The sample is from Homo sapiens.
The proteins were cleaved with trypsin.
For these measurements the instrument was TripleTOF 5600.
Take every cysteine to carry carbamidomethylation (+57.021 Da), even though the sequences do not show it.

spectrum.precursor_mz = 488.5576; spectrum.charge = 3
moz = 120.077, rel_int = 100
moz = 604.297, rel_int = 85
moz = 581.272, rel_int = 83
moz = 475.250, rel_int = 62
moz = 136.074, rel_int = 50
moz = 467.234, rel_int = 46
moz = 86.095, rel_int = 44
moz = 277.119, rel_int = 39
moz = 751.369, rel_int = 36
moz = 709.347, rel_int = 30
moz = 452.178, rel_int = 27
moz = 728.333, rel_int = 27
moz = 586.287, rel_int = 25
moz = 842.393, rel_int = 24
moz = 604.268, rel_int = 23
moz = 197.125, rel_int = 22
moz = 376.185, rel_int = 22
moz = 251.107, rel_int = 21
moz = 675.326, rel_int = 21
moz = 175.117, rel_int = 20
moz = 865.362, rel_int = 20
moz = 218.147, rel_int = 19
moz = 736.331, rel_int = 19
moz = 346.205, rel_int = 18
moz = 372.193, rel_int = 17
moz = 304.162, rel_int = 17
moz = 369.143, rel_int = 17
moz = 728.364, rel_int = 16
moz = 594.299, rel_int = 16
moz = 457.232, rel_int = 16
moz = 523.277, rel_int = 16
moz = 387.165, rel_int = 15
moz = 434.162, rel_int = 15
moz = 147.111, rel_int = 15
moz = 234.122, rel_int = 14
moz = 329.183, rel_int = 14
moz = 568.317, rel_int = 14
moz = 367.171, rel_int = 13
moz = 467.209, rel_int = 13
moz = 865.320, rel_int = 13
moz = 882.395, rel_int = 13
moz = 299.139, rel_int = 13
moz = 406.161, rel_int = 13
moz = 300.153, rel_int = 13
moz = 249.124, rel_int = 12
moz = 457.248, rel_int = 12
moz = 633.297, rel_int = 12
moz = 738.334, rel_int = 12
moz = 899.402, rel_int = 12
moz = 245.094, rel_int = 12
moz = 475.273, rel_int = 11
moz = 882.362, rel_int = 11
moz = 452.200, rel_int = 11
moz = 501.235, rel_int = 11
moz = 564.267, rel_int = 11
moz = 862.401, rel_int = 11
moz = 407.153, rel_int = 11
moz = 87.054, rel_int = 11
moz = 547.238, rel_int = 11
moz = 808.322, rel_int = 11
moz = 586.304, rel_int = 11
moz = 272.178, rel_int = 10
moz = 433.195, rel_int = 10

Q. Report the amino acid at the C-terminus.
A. Arginine, written R.

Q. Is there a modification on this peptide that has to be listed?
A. No, nothing to report.

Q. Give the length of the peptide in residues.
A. Residues: 12.

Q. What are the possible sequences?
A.
- YSSNLGNFNYER	99%

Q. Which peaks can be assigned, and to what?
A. 86.095 imm(L/I), 87.054 imm(N), 136.074 imm(Y), 175.117 y1, 251.107 b2, 304.162 y2, 376.185 y9+++, 434.162 b4-H2O, 452.178 b4, 467.234 y3, 581.272 y4, 604.268 b6-H2O, 728.333 y5, 736.331 b7, 842.393 y6, 882.362 y7-NH3, 899.402 y7